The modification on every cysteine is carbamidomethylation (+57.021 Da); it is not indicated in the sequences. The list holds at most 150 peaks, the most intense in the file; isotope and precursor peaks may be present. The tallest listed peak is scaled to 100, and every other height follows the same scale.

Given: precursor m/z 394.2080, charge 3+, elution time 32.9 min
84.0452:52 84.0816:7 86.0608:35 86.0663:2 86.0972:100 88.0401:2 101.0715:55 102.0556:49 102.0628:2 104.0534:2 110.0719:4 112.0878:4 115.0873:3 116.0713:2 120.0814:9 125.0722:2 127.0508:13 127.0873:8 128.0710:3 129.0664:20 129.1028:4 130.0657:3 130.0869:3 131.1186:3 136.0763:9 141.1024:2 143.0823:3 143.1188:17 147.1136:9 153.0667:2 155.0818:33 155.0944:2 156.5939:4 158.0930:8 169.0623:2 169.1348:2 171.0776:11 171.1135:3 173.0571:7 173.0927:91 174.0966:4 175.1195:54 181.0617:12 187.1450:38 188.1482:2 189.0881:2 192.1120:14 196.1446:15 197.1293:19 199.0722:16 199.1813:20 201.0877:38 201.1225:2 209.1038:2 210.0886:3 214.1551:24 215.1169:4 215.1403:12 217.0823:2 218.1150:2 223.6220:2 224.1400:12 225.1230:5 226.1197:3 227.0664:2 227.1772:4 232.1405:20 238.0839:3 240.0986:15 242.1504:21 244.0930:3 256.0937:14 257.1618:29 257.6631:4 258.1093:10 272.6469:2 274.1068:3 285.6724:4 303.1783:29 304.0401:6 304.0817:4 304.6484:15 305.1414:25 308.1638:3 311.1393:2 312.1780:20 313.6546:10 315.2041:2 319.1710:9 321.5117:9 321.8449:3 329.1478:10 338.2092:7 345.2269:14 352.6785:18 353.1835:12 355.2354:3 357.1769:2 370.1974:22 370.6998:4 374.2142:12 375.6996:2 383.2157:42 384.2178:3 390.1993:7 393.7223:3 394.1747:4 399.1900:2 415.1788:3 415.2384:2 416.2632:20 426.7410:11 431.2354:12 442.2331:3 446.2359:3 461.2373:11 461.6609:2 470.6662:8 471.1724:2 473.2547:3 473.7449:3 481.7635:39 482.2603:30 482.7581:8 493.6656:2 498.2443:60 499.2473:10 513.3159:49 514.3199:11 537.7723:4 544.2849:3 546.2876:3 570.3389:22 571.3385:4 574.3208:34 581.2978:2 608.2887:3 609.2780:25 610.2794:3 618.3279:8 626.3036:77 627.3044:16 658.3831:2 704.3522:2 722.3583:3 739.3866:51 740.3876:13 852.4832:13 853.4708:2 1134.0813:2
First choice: AEQLLQDAHR
Estimated probability: 99%
Modified residues: none
Share of listed intensity explained: 55%
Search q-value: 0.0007
From protein: Laminin subunit beta-2 (Lamb2, Q61292)
Protein positions: 1584-1593
Observed mass: 1179.602 Da
Stretches of unproven order: A1-E2
Assignments: 84.0452 imm. E-H2O, 86.0972 imm. L/I, 88.0401 imm. D, 101.0715 imm. Q, 102.0556 imm. E, 110.0719 imm. H, 112.0878 imm. R-NH3, 156.5939 y2^2, 158.0930 y1-NH3, 173.0927 a2, 174.0966 a2 13C, 175.1195 y1, 192.1120 y3^2, 199.1813 int LL-CO, 201.0877 b2, 209.1038 int AH, 214.1551 int QL-CO, 227.1772 int LL, 240.0986 int EQ-H2O, 242.1504 int QL, 244.0930 int QD, 258.1093 int EQ, 304.6484 y5-H2O^2, 305.1414 y5-NH3^2, 311.1393 b3-H2O, 312.1780 y2, 313.6546 y5^2, 329.1478 b3, 355.2354 int QLL, 357.1769 int LQD, 370.1974 y6^2, 370.6998 y6^2 13C, 383.2157 y3, 384.2178 y3 13C, 426.7410 y7^2, 442.2331 b4, 481.7635 y8-H2O^2, 498.2443 y4, 499.2473 y4 13C, 546.2876 y9-H2O^2, 608.2887 y5-H2O, 609.2780 y5-NH3, 610.2794 y5-NH3 13C, 626.3036 y5, 627.3044 y5 13C, 722.3583 y6-NH3, 739.3866 y6, 740.3876 y6 13C, 852.4832 y7

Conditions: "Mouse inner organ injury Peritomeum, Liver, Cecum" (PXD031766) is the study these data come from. The biological material was derived from Mus musculus. Recorded for this sample: strain: C57BL/6J; genotype: wild type; material: peritoneum; site: original labeled patch; treatment: surface matrix labeling with NHS-biotin and distant injury; time: 24 hours post injury; extract: streptavidin pulldown of biotin-labeled matrix. Proteins were digested with trypsin. Which instrument and fragmentation? Q Exactive HF and HCD.